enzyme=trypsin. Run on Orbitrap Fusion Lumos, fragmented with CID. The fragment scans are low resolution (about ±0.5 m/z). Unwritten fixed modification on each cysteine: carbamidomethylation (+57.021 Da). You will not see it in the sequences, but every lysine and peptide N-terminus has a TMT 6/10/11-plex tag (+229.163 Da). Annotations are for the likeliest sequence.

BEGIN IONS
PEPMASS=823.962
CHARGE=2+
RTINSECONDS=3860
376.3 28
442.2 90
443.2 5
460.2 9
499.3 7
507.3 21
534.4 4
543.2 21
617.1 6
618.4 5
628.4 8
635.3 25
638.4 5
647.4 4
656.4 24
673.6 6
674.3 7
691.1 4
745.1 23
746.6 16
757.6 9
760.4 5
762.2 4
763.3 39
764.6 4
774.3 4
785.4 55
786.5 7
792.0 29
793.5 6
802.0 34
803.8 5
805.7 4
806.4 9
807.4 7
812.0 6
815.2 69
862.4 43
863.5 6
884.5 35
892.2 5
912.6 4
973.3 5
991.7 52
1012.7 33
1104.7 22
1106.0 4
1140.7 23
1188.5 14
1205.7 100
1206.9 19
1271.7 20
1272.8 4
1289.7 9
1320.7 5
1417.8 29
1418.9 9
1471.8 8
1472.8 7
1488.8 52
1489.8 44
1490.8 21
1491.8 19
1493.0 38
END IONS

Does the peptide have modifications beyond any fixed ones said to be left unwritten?
Nope.

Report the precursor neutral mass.
1645.909 Da [(m/z − 1.00728) × 2].

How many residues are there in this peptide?
It contains 10 residues.

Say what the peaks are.
y1 +K 376.3
y2 +M 507.3
y3 +Q 635.3
y4 +Q 763.3
y5 +V 862.4
y6 +E 991.7
y7 +I 1104.7
y8 +T 1205.7
y9 +D 1320.7
b2 +PD 442.2
b3 +T 543.2
b4 +I 656.4
b5 +E 785.4
b6 +V 884.5
b7 +Q 1012.7
b8 +Q 1140.7
b9 +M 1271.7
b4-H2O 638.4
a4 628.4
p-H2O(2+) 815.2
b2+i 443.2
b5+i 786.5
y5+i 863.5
y8+i 1206.9
b9+i 1272.8

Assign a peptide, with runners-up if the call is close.
PDTIEVQQMK
Estimated probability: 0.99
Other candidates: none close